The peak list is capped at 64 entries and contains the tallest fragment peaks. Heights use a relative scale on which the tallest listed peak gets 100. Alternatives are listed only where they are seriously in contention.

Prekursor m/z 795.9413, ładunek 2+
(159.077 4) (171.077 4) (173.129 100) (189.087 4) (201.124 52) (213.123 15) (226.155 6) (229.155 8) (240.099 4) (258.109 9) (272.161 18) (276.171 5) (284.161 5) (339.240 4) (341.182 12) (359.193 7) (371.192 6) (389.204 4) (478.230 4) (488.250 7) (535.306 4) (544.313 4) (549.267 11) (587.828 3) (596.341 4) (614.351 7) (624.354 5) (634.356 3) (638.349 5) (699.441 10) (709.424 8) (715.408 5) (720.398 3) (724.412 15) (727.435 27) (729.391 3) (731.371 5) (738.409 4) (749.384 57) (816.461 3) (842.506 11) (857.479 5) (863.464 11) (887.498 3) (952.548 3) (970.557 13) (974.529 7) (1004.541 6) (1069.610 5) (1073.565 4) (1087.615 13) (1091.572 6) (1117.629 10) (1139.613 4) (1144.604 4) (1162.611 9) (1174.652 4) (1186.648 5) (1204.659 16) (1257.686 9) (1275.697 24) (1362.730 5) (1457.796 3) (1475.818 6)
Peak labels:
* 159.077 = internal-AS
* 171.077 = internal-ST-H2O
* 173.129 = a2
* 189.087 = internal-ST
* 201.124 = b2
* 226.155 = internal-PK
* 229.155 = y2
* 272.161 = b3
* 276.171 = internal-FK
* 339.240 = internal-PKI
* 341.182 = b4-H2O
* 359.193 = b4
* 389.204 = internal-ISTS
* 478.230 = internal-SFKD
* 488.250 = b5-H2O
* 535.306 = b10-H2O++
* 544.313 = b10++
* 587.828 = b11++
* 614.351 = internal-PKISTS
* 634.356 = b6
* 638.349 = b12++
* 727.435 = y7-H2O
* 731.371 = b7-H2O
* 738.409 = b14++
* 749.384 = b7
* 842.506 = y8
* 974.529 = b9
* 1069.610 = b10-H2O
* 1087.615 = b10
* 1174.652 = b11
* 1257.686 = b12-H2O
* 1275.697 = b12
* 1362.730 = b13
* 1457.796 = b14-H2O
* 1475.818 = b14
Likeliest peptide: SIASFKDPKISTSLP
P(correct): 0.99
Alternatives: n/a
Mods: none
Calculated monoisotopic mass: 1589.8665 Da
Error: +1.0 ppm
Matched intensity: 69%
Cleavages seen: 11 of 14
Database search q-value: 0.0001
Protein match: Plastin-2 (Lcp1, Q61233)
Location: 537-551
Organism: Mus musculus

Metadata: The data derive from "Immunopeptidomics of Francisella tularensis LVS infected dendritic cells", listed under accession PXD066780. Enzyme field: none; sample not digested. The peptides were measured on Q Exactive.